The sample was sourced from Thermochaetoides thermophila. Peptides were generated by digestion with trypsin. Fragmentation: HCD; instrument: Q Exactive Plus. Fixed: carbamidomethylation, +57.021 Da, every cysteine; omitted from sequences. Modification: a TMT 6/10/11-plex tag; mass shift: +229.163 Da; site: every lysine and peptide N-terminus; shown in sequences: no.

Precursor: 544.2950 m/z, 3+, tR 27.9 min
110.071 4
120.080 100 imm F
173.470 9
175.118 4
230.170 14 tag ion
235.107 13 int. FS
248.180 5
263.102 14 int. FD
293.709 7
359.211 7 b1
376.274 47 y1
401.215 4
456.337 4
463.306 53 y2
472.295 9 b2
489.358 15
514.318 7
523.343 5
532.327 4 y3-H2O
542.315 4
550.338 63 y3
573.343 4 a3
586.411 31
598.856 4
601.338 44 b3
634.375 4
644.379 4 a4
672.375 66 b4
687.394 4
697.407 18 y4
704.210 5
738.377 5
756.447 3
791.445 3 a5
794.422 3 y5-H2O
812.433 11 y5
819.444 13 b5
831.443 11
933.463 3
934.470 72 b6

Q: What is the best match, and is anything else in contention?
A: ELEAFDFSSK
Confidence in the match: almost certain, 99%
Other contenders: none

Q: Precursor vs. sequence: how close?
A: Compared with the calculated m/z (544.2958), the error amounts to -1.5 ppm.

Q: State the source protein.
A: Uncharacterized protein (CTHT_0007400, G0RYP3, Chaetomium thermophilum), residues 1091 to 1100.

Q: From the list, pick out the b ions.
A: b1, b2, b3, b4, b5 and b6.

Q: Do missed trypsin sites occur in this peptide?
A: Missed cleavages: none.